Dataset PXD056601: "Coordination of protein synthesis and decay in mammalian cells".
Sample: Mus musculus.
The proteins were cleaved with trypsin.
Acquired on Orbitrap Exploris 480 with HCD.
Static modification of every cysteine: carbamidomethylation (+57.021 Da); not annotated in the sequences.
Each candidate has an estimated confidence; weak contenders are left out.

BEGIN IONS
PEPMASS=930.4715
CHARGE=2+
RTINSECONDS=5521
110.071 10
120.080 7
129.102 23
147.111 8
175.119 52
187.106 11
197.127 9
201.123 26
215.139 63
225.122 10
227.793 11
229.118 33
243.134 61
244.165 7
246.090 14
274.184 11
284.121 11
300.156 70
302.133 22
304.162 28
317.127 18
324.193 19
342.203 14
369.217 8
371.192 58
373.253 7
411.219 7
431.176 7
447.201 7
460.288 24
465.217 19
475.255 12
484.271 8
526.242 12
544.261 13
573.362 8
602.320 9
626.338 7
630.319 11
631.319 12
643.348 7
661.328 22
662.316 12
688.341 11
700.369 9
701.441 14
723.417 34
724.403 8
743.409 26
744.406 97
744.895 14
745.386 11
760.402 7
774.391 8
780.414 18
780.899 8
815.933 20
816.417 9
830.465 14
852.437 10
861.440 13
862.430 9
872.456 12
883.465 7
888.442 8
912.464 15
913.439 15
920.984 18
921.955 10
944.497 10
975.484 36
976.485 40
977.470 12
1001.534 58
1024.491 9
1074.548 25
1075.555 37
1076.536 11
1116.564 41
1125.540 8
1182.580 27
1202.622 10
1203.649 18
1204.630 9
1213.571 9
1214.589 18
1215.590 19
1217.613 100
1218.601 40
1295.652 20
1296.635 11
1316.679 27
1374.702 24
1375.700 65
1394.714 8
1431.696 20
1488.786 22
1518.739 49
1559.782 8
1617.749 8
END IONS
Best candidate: EIVSDVTDGNEQLSVVR
Certainty: 99%
Could also be: none close
Monoisotopic mass: 1858.9272 Da | Precursor error: +0.7 ppm | Backbone bonds with an ion: 12 of 16 | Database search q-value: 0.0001 | Protein: Echinoderm microtubule-associated protein-like 3 (Eml3, Q8VC03) | Observed mass: 1858.928 Da | Order not fixed by the main ion series: E1-I2, G9-N10, E11-L13
Annotated peaks:
175.119: y1+
215.139: a2+
225.122: b2-H2O+
243.134: b2+
274.184: y2+
302.133: int VSD
324.193: b3-H2O+
342.203: b3+
371.192: int EQL
373.253: y3+
411.219: b4-H2O+
431.176: int DVTD
460.288: y4+
544.261: b5+
830.465: y7+
921.955: precursor-NH3++
1001.534: y9+
1116.564: y10+
1217.613: y11+
1316.679: y12+
1431.696: y13+
1518.739: y14+